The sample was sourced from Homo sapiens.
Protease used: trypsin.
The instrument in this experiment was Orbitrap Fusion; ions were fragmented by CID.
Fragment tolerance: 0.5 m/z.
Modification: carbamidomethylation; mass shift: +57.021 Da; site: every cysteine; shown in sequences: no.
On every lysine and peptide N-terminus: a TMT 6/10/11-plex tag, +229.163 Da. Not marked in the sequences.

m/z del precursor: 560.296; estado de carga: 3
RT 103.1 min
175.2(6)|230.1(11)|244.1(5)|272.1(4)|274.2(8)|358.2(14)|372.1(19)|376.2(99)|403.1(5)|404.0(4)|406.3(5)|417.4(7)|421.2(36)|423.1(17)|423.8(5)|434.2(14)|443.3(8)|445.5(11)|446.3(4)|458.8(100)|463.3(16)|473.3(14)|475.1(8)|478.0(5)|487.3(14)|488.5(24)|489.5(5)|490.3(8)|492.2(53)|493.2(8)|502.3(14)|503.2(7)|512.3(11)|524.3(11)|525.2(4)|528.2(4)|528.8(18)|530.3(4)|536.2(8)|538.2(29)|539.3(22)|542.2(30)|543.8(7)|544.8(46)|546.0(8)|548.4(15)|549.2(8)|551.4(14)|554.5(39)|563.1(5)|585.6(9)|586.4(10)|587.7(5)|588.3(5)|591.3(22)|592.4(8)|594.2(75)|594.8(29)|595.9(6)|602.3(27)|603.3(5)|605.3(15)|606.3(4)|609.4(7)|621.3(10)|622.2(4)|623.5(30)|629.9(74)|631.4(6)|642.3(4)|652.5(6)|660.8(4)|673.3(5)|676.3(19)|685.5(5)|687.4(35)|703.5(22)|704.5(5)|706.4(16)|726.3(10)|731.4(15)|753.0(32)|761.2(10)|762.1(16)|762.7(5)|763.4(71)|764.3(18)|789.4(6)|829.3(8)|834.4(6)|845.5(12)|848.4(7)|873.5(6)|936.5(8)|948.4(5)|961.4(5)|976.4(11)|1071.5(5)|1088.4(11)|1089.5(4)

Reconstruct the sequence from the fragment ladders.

Precursor m/z = 560.296, charge = 3+, neutral mass = 1677.866 Da.

The y ions, taken from the C-terminus, build up from water plus a proton (19.018):
y1 175.2: +156.2 = R
y2 274.2: +99.0 = V
y3 421.2: +147.0 = F
y4 492.2: +71.0 = A
y5 591.3: +99.1 = V
y6 706.4: +115.1 = D
y7 763.4: +57.0 = G
y8 834.4: +71.0 = A
y9 948.4: +114.0 = N
The gap from the last y ion to the whole peptide (MH+) is 730.5, which corresponds to an unread stretch

Reading from the N-terminal end, the b series starts at a proton (1.007):
b ion 602.3: +601.3 = possibly W + W, after taking off the terminal +229.16
b ion 731.4: +129.1 = E
b ion 845.5: +114.1 = N
b ion 1088.4: +242.9 = a gap, perhaps D + Q, or E + N, or G + W, or R + S

Putting the steps together: [601.3 Da]ENAGDVAFVR. This is not a full sequence.

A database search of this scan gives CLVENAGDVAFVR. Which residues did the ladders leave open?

[TMT6plex]-C[Carbamidomethyl]LV weighs 601.346, for the gap of 601.3.
Whole peptide: calculated 1677.871 Da, measured 1677.866.

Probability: 99%
What each peak is: 175.2 (y(1)), 274.2 (y(2)), 421.2 (y(3)), 492.2 (y(4)), 591.3 (y(5)), 706.4 (y(6)), 763.4 (y(7)), 834.4 (y(8)), 948.4 (y(9)), 602.3 (b(3)), 731.4 (b(4)), 845.5 (b(5)), 458.8 (b(6)++), 487.3 (b(7)++), 1088.4 (b(8)), 544.8 (b(8)++), 594.2 (b(9)++), 629.9 (b(10)++), 703.5 (b(11)++), 753.0 (b(12)++), 1071.5 (b(8)-NH3), 554.5 (parent-H2O+++), 493.2 (y(4) iso1), 592.4 (y(5) iso1), 603.3 (b(3) iso1), 764.3 (y(7) iso1), 1089.5 (b(8) iso1)